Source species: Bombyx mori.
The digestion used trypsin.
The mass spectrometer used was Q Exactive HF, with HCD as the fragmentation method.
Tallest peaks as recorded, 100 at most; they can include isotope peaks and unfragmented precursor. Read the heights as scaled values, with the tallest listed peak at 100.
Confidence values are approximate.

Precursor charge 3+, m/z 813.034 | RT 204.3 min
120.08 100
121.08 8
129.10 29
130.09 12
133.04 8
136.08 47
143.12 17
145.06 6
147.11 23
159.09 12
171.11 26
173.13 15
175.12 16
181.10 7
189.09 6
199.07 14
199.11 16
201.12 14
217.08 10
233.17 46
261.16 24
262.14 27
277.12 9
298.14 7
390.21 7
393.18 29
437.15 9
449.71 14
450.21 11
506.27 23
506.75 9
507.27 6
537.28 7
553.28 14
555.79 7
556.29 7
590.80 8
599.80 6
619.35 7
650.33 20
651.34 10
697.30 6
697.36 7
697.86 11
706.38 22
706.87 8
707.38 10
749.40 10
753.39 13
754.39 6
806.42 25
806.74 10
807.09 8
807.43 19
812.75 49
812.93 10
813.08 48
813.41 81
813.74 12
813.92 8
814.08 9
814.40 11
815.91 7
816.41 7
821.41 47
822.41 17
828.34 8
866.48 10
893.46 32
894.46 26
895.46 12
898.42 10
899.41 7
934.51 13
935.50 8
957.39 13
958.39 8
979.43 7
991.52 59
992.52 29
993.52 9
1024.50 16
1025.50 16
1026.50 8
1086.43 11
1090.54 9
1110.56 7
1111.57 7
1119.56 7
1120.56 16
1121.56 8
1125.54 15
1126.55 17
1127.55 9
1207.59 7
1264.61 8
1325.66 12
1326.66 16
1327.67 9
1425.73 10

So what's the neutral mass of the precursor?
Applying (m/z − 1.00728) × 3 yields 2436.080 Da.

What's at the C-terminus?
K = lysine.

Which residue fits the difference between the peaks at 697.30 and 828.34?
The gap amounts to 131.04; the matching residue is methionine (M) at residue mass 131.04.

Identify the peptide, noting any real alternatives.
FIFEC[Carbamidomethyl]MEESGSEGLDSLLMDK - 0.99

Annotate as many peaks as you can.
ion	m/z
imm F	120.08
imm F 13C	121.08
y1-H2O	129.10
y1-NH3	130.09
imm C(cam)	133.04
internal GL-CO	143.12
internal SG	145.06
y1	147.11
internal GL	171.11
internal SL-CO	173.13
internal ES-CO	189.09
internal ES-H2O	199.07
internal SL	201.12
internal ES	217.08
a2	233.17
b2	261.16
y2	262.14
internal FE	277.12
y3	393.18
internal FEC[Carbamidomethyl]	437.15
y4	506.27
y4 13C	507.27
b4	537.28
y5	619.35
b5	697.30
y6	706.38
y6 13C	707.38
y7	821.41
y7 13C	822.41
b6	828.34
b7	957.39
b7 13C	958.39
y9	991.52
y9 13C	992.52
y9 13C2	993.52
b8	1086.43
y10	1120.56
y10 13C	1121.56
y11	1207.59
y12	1264.61

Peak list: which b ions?
b2, b4, b5, b6, b7 and b8.

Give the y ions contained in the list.
y1, y2, y3, y4, y5, y6, y7, y9, y10, y11 and y12.

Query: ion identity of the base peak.
The m/z 120.08 peak is imm F, meaning the immonium ion of phenylalanine.